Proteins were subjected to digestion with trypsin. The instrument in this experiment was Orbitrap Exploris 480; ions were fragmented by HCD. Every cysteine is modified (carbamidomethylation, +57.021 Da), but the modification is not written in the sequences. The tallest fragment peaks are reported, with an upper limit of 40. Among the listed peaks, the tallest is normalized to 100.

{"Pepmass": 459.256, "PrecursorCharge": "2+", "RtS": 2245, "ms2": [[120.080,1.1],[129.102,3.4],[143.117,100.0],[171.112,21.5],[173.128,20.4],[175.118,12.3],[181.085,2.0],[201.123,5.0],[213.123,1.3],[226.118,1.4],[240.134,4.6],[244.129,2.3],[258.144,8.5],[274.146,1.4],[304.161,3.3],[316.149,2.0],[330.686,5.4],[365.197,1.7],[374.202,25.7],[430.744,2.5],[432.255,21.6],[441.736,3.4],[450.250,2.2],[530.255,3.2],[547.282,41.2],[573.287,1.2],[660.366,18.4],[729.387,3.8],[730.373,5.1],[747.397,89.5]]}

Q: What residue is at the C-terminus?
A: Arginine, written R.

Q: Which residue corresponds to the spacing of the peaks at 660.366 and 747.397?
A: Between the peaks lies a gap of 87.031, matching serine (S), for which the residue mass is 87.032.

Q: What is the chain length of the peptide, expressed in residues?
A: It has 8 residues.

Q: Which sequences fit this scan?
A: GISIDKER
Estimated confidence: 99%
Not ruled out: none in contention

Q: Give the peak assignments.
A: 143.117 [a2]; 171.112 [b2]; 173.128 [int. IS-CO]; 175.118 [y1]; 201.123 [int. IS]; 240.134 [b3-H2O]; 244.129 [int. DK]; 258.144 [b3]; 274.146 [y4^2+]; 304.161 [y2]; 316.149 [int. SID]; 330.686 [y5^2+]; 365.197 [y6-H2O^2+]; 374.202 [y6^2+]; 430.744 [y7^2+]; 432.255 [y3]; 450.250 [precursor-H2O^2+]; 530.255 [y4-NH3]; 547.282 [y4]; 660.366 [y5]; 729.387 [y6-H2O]; 730.373 [y6-NH3]; 747.397 [y6]